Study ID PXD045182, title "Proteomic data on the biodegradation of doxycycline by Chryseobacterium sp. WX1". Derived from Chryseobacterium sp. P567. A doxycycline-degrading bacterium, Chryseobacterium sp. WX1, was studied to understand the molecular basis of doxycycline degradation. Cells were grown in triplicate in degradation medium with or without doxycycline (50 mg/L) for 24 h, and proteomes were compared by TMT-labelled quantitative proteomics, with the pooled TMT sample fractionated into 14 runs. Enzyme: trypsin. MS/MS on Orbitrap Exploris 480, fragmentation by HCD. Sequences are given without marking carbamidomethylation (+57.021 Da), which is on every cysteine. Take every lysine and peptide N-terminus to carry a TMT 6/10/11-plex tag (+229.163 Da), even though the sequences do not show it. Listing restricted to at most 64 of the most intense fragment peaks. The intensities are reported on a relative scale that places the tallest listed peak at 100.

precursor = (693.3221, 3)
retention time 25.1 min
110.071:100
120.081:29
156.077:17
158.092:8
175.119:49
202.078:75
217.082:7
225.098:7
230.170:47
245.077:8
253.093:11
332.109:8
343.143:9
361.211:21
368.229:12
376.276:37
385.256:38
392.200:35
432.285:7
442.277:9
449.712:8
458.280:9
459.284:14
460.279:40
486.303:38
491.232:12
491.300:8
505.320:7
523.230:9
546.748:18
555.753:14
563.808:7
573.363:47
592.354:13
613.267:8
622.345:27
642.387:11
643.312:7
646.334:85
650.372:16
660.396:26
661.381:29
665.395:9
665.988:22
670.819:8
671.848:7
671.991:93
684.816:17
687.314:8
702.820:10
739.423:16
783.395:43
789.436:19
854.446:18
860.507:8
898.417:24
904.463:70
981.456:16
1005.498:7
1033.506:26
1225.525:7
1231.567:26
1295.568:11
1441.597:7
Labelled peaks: 175.12: y1, 385.26: y3, 486.30: y4, 646.33: y5, 783.40: y6, 392.20: y6²⁺, 898.42: y7, 449.71: y7²⁺, 523.23: y8²⁺, 361.21: b1, 460.28: b2, 573.36: b3, 660.40: b4, 789.44: b5, 904.46: b6, 1033.51: b7, 1295.57: b9, 158.09: y1-NH3, 368.23: y3-NH3, 981.46: y8-CH4SO, 491.23: y8-CH4SO²⁺, 1225.53: y10-CH4SO, 1441.60: y12-CH4SO, 642.39: b4-H2O, 1231.57: b9-CH4SO, 432.29: a2, 671.99: precursor-CH4SO³⁺, 687.31: precursor-H2O³⁺, 217.08: internal-SE, 225.10: internal-DH-CO, 245.08: internal-ED, 253.09: internal-DH, 332.11: internal-SED, 110.07: imm. H, 230.17: tag ion
Proposed sequence: MVLSEDEM[+15.9949]DHCTPLR
Confidence in the match: 99%
Other contenders: none in contention
Modifications: oxidation on M8; Error: -1.8 ppm; Intensity explained: 67%; Bond coverage: 13 of 14; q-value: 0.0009; Measured neutral mass: 2076.944 Da; Termini: one end was not made by the enzyme; Stretches of unproven order: P13-L14